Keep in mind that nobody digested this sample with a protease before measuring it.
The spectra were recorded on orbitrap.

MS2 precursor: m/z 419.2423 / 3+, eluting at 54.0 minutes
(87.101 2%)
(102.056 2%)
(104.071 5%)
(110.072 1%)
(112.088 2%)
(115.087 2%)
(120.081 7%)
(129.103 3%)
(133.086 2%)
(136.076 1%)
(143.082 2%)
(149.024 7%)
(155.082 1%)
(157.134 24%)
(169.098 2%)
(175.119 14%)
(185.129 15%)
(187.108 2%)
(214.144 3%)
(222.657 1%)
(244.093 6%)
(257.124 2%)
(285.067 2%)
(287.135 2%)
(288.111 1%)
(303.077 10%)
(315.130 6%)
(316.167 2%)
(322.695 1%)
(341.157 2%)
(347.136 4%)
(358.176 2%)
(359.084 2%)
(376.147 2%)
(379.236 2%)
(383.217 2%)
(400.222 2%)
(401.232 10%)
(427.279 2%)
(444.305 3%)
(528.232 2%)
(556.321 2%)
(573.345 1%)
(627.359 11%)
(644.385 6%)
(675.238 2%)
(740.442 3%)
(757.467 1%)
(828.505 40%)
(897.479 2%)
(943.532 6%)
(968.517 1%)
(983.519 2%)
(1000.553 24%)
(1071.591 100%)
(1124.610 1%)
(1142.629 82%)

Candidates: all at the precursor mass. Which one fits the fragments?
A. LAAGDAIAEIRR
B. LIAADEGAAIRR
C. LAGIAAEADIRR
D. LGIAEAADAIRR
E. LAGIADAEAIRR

A, i.e. LAAGDAIAEIRR. b and y ions matched to peaks: 14 for A, 4 for B, 6 for C, 4 for D and 8 for E.

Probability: 99%
Identified fragments:
102.056: immonium E
112.088: immonium R-NH3
115.087: int(AA-CO)
143.082: int(AA)
157.134: a2
175.119: y1
185.129: b2
214.144: y3-NH3^2
222.657: y3^2
244.093: int(AGD)
315.130: int(AAGD)
322.695: y5^2
379.236: y6^2
427.279: y3-NH3
444.305: y3
556.321: y4-NH3
573.345: y4
627.359: y5-NH3
644.385: y5
740.442: y6-NH3
757.467: y6
828.505: y7
943.532: y8
983.519: y9-NH3
1000.553: y9
1071.591: y10
1124.610: y11-H2O
1142.629: y11